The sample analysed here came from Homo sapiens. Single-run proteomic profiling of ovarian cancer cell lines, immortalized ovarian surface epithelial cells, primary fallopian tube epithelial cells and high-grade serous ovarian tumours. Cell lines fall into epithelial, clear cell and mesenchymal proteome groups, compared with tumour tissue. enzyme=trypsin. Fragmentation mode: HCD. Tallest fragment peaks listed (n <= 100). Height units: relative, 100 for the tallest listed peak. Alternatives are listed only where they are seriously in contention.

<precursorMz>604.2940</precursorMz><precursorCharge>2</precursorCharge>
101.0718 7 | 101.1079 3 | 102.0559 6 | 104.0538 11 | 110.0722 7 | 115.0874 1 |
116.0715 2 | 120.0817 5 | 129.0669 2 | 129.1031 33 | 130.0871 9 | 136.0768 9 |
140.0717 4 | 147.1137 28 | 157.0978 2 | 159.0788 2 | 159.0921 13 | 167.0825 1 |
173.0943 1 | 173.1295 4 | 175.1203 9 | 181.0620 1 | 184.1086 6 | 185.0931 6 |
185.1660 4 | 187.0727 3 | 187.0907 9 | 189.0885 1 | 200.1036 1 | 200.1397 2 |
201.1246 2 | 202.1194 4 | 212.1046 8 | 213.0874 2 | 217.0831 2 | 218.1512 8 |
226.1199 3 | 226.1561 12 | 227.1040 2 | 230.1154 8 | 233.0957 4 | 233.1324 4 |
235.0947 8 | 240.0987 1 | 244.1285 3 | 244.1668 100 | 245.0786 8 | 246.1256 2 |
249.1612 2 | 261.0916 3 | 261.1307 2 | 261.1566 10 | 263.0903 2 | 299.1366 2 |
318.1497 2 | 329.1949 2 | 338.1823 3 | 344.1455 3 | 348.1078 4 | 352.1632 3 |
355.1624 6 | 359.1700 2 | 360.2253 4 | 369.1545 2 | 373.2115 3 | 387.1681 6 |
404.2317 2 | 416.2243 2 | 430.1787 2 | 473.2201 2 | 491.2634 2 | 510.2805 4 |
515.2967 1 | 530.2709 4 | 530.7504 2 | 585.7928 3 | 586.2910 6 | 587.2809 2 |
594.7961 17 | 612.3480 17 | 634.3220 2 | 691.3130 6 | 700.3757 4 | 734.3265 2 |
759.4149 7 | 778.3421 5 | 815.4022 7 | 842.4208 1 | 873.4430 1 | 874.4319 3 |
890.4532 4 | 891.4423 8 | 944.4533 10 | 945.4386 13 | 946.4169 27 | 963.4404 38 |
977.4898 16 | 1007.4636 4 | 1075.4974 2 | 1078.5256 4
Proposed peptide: QTSMFPRDPK selected as M+1 - highly likely, 90%
Monoisotopic mass: 1205.5863 Da
Matched intensity: 58%
Bonds covered: 8 of 9
Source protein: Aspartate--tRNA ligase, cytoplasmic (DARS1, P14868)
Organism: Homo sapiens
Measured neutral mass: 1206.573 Da (M+1 peak)
Residues whose order the peaks leave open: R7-D8
Peaks accounted for: 101.07 -> a1 | 101.11 -> imm(K) | 104.05 -> imm(M) | 120.08 -> imm(F) | 129.10 -> y1-H2O | 130.09 -> y1-NH3 | 147.11 -> y1 | 189.09 -> TS internal | 202.12 -> a2 | 212.10 -> b2-H2O | 213.09 -> b2-NH3 | 226.16 -> y2-H2O | 230.12 -> b2 | 244.17 -> y2 | 299.14 -> b3-H2O | 430.18 -> b4-H2O | 473.22 -> b8-H2O^2 | 515.30 -> y4 | 530.75 -> b9^2 | 594.80 -> parent-H2O^2 | 612.35 -> y5 | 759.41 -> y6 | 873.44 -> y7-NH3 | 890.45 -> y7 | 945.44 -> b8-H2O | 946.42 -> b8-NH3 | 963.44 -> b8 | 977.49 -> y8 | 1078.53 -> y9